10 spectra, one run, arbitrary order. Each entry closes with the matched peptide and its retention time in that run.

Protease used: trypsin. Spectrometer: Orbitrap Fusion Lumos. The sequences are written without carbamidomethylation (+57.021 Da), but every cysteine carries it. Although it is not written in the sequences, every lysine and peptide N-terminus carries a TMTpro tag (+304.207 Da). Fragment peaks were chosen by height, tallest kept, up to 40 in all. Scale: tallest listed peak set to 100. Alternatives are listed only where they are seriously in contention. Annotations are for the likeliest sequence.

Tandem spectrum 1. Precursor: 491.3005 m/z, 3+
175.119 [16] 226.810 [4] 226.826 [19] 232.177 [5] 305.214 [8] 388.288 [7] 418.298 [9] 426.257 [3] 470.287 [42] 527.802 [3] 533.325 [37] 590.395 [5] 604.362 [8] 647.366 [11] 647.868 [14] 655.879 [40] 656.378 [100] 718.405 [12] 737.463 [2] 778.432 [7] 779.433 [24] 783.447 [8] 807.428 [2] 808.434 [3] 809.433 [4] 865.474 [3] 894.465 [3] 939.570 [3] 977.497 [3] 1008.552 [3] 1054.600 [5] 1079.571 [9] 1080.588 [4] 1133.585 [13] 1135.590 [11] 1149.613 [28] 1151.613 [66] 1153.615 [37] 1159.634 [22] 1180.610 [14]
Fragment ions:
- 175.12: y1
- 939.57: y5
- 470.29: y5²⁺
- 1054.60: y6
- 527.80: y6²⁺
- 418.30: b1
- 533.33: b2
- 604.36: b3
- 718.41: b4
- 865.47: b5
- 590.40: y2-NH3
- 737.46: y3-NH3
- 426.26: y4-NH3²⁺
- 305.21: tag ion
Candidate: IDANFKR (99%)
tR = 51.5 min

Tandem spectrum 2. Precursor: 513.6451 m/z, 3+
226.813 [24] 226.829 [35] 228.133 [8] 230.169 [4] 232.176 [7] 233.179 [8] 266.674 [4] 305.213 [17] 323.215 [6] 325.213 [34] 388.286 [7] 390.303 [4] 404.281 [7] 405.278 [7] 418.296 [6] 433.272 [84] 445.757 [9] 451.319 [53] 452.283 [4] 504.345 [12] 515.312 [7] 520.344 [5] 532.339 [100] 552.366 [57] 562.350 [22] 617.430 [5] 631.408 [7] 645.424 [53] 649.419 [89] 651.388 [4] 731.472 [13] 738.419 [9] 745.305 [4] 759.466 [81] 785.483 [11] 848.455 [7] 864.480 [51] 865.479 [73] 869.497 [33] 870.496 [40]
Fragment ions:
- 451.32: y1
- 552.37: y2
- 649.42: y3
- 325.21: y3²⁺
- 433.27: b1
- 532.34: b2
- 645.42: b3
- 759.47: b4
- 631.41: y3-H2O
- 515.31: b2-NH3
- 405.28: a1
- 504.35: a2
- 617.43: a3
- 731.47: a4
- 228.13: internal LN
- 305.21: tag ion
Candidate: QVLNMPTK (99%)
tR = 61.4 min

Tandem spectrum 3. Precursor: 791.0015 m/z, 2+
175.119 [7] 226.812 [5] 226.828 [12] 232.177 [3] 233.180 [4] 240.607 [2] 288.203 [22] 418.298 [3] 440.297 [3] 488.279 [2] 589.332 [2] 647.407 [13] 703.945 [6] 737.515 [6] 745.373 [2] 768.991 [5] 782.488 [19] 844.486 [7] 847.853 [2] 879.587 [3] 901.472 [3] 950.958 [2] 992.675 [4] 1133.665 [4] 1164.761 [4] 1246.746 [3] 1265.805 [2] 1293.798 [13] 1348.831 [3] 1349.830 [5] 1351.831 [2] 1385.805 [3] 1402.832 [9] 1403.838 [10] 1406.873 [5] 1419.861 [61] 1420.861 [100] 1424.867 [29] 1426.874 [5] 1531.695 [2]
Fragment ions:
- 175.12: y1
- 288.20: y2
- 488.28: y4
- 589.33: y5
- 844.49: y8
- 737.52: b1
- 879.59: b3
- 992.68: b4
- 1164.76: b6
- 1293.80: b7
- 647.41: b7²⁺
- 1406.87: b8
- 703.95: b8²⁺
- 1265.81: a7
- 782.49: prec-NH3²⁺
Candidate: KAAITAEIR (99%)
tR = 53.0 min

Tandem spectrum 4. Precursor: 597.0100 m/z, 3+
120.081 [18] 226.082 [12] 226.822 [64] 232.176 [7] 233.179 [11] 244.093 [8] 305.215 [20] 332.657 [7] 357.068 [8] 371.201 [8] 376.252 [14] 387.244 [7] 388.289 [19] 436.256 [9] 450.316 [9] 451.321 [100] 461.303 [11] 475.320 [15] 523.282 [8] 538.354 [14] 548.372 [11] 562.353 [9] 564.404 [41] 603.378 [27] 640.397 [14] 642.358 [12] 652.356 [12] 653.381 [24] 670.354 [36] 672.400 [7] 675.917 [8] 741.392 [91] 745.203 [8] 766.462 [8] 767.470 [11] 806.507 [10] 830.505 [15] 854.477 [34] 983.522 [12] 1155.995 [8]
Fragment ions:
- 451.32: y1
- 564.40: y2
- 806.51: y4
- 436.26: b1
- 523.28: b2
- 670.35: b3
- 741.39: b4
- 854.48: b5
- 983.52: b6
- 642.36: a3
- 226.08: internal EN-H2O
- 244.09: internal EN
- 120.08: immonium F
- 305.22: tag ion
Candidate: MSFALENQLK (99%)
tR = 77.4 min

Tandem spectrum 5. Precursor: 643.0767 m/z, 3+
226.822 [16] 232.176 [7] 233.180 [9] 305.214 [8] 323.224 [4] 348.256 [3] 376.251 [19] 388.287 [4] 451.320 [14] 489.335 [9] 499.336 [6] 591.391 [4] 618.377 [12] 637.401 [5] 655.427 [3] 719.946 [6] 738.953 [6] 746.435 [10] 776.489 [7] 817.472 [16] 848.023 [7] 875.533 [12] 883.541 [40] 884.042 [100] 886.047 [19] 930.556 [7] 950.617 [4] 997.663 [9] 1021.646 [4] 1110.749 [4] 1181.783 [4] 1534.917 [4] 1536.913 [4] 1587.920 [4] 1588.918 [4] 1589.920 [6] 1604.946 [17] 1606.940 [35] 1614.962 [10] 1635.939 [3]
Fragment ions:
- 451.32: y1
- 997.66: y3
- 499.34: y3²⁺
- 1110.75: y4
- 1181.78: y5
- 591.39: y5²⁺
- 655.43: y6²⁺
- 719.95: y7²⁺
- 776.49: y8²⁺
- 376.25: b1
- 489.34: b2
- 618.38: b3
- 746.44: b4
- 817.47: b5
- 930.56: b6
- 738.95: b8²⁺
- 348.26: a1
- 637.40: prec-NH3³⁺
- 305.21: tag ion
Candidate: AIEQAINKK (99%)
tR = 58.4 min

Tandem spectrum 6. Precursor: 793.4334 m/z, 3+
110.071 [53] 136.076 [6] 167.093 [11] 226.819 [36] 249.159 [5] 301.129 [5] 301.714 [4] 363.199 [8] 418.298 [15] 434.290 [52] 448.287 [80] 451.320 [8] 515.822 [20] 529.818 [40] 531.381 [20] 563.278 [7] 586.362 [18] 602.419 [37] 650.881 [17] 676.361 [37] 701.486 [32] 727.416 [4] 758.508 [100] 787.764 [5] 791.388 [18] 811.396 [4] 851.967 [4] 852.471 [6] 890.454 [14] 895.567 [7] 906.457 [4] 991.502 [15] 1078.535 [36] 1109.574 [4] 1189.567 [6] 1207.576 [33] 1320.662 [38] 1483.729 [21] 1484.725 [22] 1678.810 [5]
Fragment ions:
- 363.20: y3
- 563.28: y5
- 676.36: y6
- 791.39: y7
- 890.45: y8
- 991.50: y9
- 1078.54: y10
- 1207.58: y11
- 1320.66: y12
- 1483.73: y13
- 418.30: b1
- 531.38: b2
- 602.42: b3
- 701.49: b4
- 758.51: b5
- 895.57: b6
- 448.29: b6²⁺
- 529.82: b7²⁺
- 586.36: b8²⁺
- 650.88: b9²⁺
- 851.97: b13²⁺
- 1189.57: y11-H2O
- 787.76: prec-NH3³⁺
- 301.13: internal HY
- 110.07: immonium H
- 136.08: immonium Y
- 852.47: b13²⁺+i
- 1484.73: y13+i
Candidate: LLAVGHYLESTVDIAESTR (99%)
tR = 89.0 min

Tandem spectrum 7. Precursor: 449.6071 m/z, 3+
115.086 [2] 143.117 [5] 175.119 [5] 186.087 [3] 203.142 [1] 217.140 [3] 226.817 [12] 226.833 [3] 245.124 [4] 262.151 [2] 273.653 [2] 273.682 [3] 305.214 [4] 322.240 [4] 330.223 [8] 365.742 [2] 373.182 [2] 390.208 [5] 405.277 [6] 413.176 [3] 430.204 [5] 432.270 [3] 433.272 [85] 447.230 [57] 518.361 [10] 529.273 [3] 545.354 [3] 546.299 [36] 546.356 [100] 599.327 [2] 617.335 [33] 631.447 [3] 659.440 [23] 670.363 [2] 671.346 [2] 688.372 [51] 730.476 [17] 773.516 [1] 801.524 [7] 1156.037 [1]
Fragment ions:
- 175.12: y1
- 262.15: y2
- 390.21: y3
- 447.23: y4
- 546.30: y5
- 273.65: y5²⁺
- 617.34: y6
- 688.37: y7
- 433.27: b1
- 546.36: b2
- 659.44: b3
- 730.48: b4
- 245.12: y2-NH3
- 373.18: y3-NH3
- 430.20: y4-NH3
- 529.27: y5-NH3
- 599.33: y6-H2O
- 670.36: y7-H2O
- 671.35: y7-NH3
- 405.28: a1
- 518.36: a2
- 631.45: a3
- 186.09: internal GQ
- 305.21: tag ion
Candidate: QLLAAVGQSR (99%)
tR = 61.2 min

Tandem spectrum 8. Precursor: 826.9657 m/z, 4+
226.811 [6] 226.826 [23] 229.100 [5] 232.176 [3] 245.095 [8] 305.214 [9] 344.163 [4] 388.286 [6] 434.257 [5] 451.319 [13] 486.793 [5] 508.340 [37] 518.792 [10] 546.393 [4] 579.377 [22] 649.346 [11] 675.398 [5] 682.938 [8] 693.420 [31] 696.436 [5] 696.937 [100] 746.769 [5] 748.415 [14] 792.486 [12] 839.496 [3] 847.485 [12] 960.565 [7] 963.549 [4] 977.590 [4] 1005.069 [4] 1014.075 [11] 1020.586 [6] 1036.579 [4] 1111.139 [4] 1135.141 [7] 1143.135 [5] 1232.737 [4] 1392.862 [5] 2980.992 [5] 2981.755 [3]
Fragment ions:
- 451.32: y1
- 508.34: y2
- 579.38: y3
- 693.42: y4
- 792.49: y5
- 1036.58: y7
- 518.79: y7²⁺
- 434.26: b1
- 649.35: b3
- 748.42: b4
- 847.49: b5
- 960.57: b6
- 1392.86: b7
- 696.94: b7²⁺
- 839.50: b10²⁺
- 963.55: b12²⁺
- 1014.08: b13²⁺
- 1135.14: b15²⁺
- 486.79: y7-CH4SO²⁺
- 1005.07: b13-H2O²⁺
- 245.10: internal PM(ox)
- 344.16: internal PM(ox)V
- 546.39: internal LK
- 305.21: tag ion
Candidate: ETNVVLKPGMTFTIEPM(ox)VNAGK (99%)
tR = 80.3 min

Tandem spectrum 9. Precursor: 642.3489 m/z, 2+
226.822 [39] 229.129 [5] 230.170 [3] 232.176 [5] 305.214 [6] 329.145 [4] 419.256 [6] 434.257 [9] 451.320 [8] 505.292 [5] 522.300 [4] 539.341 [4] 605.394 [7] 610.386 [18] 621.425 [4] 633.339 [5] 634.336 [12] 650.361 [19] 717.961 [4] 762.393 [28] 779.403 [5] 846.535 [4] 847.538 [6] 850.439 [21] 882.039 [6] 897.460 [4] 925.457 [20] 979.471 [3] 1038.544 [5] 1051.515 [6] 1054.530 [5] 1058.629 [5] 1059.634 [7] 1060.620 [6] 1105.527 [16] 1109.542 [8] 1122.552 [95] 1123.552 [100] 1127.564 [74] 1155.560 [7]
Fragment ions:
- 522.30: y4
- 650.36: y5
- 779.40: y6
- 850.44: y7
- 434.26: b1
- 505.29: b2
- 634.34: b3
- 762.39: b4
- 925.46: b5
- 1038.54: b6
- 229.13: y2-NH3
- 897.46: a5
- 633.34: prec-H2O²⁺
- 329.15: internal AEQ
- 305.21: tag ion
Candidate: EAEQYIAR (99%)
tR = 43.7 min

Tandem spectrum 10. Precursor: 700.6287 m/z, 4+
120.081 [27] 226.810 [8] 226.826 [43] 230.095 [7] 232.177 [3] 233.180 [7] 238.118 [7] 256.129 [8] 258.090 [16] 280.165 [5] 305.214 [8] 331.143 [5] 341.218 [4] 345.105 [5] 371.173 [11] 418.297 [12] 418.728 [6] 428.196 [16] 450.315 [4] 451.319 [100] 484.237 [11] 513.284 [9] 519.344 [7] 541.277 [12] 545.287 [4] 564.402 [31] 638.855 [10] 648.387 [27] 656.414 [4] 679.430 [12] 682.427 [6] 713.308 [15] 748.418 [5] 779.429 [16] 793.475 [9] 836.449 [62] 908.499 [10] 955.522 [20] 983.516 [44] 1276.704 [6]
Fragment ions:
- 451.32: y1
- 564.40: y2
- 679.43: y3
- 793.48: y4
- 908.50: y5
- 1276.70: y9
- 638.86: y9²⁺
- 418.30: b1
- 519.34: b2
- 648.39: b3
- 779.43: b4
- 836.45: b5
- 983.52: b6
- 955.52: a6
- 230.10: internal PC-CO
- 238.12: internal PGT-H2O
- 256.13: internal PGT
- 258.09: internal PC
- 331.14: internal CIG
- 345.11: internal DND
- 371.17: internal PCI
- 428.20: internal PCIG
- 484.24: internal PGTID
- 541.28: internal PCIGL
- 120.08: immonium F
- 305.21: tag ion
Candidate: LTEMGFPCIGLPGTIDNDIK (99%)
tR = 90.2 min